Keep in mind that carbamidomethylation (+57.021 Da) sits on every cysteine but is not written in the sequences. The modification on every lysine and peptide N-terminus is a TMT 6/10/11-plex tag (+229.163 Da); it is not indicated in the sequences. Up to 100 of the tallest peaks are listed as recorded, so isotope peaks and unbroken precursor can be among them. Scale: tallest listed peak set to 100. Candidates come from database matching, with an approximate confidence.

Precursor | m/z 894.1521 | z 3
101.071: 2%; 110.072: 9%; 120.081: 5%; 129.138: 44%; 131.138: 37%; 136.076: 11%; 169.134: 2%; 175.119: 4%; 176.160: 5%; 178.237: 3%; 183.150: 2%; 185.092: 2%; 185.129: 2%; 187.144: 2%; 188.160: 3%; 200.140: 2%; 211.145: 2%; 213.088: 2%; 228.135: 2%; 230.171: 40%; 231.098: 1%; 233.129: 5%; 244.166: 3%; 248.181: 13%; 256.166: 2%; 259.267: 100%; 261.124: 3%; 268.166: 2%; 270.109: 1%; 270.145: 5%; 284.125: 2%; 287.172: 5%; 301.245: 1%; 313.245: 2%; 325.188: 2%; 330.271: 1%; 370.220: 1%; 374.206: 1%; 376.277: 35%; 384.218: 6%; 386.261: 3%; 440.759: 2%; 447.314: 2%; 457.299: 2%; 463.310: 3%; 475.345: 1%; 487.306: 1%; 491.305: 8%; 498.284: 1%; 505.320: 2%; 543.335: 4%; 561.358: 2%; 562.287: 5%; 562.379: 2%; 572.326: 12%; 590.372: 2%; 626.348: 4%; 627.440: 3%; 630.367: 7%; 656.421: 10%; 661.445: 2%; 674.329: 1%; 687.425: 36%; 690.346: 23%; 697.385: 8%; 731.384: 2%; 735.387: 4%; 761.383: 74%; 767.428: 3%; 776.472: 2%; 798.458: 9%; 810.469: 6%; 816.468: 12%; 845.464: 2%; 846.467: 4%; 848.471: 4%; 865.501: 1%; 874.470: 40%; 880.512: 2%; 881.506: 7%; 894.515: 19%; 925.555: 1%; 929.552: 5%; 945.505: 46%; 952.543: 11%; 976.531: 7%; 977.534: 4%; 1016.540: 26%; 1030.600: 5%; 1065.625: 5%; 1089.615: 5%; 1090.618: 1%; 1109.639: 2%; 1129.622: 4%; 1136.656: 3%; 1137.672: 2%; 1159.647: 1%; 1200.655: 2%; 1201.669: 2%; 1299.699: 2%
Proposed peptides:
1. M(+15.99)GGAQAIAALAYGTETIEPVDK | probable, 90%
Formula: C112[13C]8H196N26[15N]2O38S; Calculated monoisotopic mass: 2679.4195 Da; Explained intensity: 62%; Bonds covered: 16 of 21; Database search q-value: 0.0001; From protein: Histidinol dehydrogenase (hisD, O34651); Residues: 181-202; Species: Bacillus subtilis; Observed mass: 2679.434 Da; Residues the ladder does not order: M1-A4, Y12-T14
Peak annotations:
y1 376.277
y2 491.305
y3 590.372
y4 687.425
y5 816.468
y6 929.552
y7 1030.600
y8 1159.647
b4 562.287
b5 690.346
b6 761.383
b7 874.470
b8 945.505
b9 1016.540
b10 1129.622
b11 1200.655
y5-H2O 798.458
y10-H2O 1299.699
b5-CH4SO 626.348
b6-CH4SO 697.385
b7-CH4SO 810.469
b8-CH4SO 881.506
b9-CH4SO 952.543
b10-CH4SO 1065.625
a7 846.467
AI internal 185.129
TE-H2O internal 213.088
TE internal 231.098
AIA internal 256.166
imm. Q 101.071
imm. Y 136.076
whole tag 230.171
reporter ion 129.138
reporter ion 131.138

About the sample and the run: Organism: Bacillus subtilis PY79. Experimental condition: strain: PY79; material: mature spores; extract: high pH reversed-phase peptide fraction; fraction: 4. The proteins underwent trypsin digestion. Mass spectrometer: Orbitrap Fusion.